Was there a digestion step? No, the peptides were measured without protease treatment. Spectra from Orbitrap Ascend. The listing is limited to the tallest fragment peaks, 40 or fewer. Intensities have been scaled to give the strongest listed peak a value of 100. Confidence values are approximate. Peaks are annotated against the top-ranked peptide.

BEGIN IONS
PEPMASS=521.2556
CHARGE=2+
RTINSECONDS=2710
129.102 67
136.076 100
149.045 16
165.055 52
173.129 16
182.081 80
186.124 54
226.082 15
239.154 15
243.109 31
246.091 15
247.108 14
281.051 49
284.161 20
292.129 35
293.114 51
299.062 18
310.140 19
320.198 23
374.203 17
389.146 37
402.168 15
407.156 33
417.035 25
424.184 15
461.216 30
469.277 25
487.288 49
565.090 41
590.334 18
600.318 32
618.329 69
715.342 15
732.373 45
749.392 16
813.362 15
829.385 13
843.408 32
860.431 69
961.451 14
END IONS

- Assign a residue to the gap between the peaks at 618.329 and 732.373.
  It works out to 114.044, which fits asparagine (N) (residue mass 114.043).

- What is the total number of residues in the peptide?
  Residues: 9.

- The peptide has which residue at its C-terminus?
  Y = tyrosine.

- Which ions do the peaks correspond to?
  136.08 -> Y immonium, 182.08 -> y1, 186.12 -> b2, 243.11 -> int NQ, 246.09 -> int MN, 292.13 -> y2-18, 293.11 -> y2-17, 310.14 -> y2, 374.20 -> b4, 407.16 -> y3-17, 424.18 -> y3, 469.28 -> b5-18, 487.29 -> b5, 590.33 -> a6, 600.32 -> b6-18, 618.33 -> b6, 715.34 -> b7-17, 732.37 -> b7, 843.41 -> b8-17, 860.43 -> b8

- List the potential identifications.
  * GKTSLMNQY (prob. 99%)

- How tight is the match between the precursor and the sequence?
  Since the calculated m/z is 521.2553, the error works out to +0.5 ppm.

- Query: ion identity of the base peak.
  m/z 136.076 is labelled Y immonium, which refers to the immonium ion of tyrosine.